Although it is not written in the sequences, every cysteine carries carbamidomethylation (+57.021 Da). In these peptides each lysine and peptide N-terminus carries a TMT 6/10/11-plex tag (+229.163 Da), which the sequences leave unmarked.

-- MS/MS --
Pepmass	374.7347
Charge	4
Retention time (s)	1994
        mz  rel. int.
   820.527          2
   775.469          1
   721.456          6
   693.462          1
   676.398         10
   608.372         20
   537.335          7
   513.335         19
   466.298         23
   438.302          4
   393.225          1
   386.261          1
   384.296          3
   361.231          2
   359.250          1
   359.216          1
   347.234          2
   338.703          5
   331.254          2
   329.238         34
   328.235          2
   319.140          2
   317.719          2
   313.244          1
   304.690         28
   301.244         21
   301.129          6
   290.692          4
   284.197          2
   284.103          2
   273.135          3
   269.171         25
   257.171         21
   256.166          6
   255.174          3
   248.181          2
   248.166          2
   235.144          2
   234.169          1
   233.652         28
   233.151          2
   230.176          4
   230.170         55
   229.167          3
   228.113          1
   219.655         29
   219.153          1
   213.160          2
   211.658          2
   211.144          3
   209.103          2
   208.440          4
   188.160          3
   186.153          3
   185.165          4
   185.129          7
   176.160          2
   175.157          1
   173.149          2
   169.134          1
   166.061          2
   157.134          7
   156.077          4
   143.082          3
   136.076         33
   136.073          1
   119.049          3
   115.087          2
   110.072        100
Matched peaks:
ion	m/z
y2 +HK	513.335
y2^2	257.171
y3 +Y	676.398
y3^2	338.703
y4 +V	775.469
b1 +V	329.238
b2 +H	466.298
b2^2	233.652
b3 +A	537.335
b3^2	269.171
b4 +A	608.372
b4^2	304.690
b5 +L	721.456
b5^2	361.231
b6 +V	820.527
y1-17	359.250
a1	301.244
a2	438.302
a5	693.462
int. AA-28	115.087
int. AA	143.082
int. AL-28	157.134
int. AL	185.129
int. LV-28	185.165
int. HA	209.103
int. LV	213.160
int. AAL	256.166
int. YH-28	273.135
int. ALV	284.197
int. YH	301.129
int. HAAL	393.225
imm H	110.072
imm Y	136.076
tag ion	230.170
Best candidate: VHAALVYHK (confident, 99%)
PTMs: only the fixed ones | Mass error: +1.4 ppm | Bonds covered: 7 of 8 | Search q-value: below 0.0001 | Protein: Nuclear inhibitor of protein phosphatase 1 (PPP1R8, Q12972) | Location: 70-78 | Organism: Homo sapiens | Observed mass: 1494.910 Da | Residues the ladder does not order: H8-K9

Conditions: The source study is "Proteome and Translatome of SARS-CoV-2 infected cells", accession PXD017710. This sample is of Homo sapiens origin. Recorded for this sample: run type: fraction series; material: cells; fraction: 7. Protein cleavage by trypsin. The peptide ions were fragmented by HCD; the mass spectrometer was Q Exactive HF.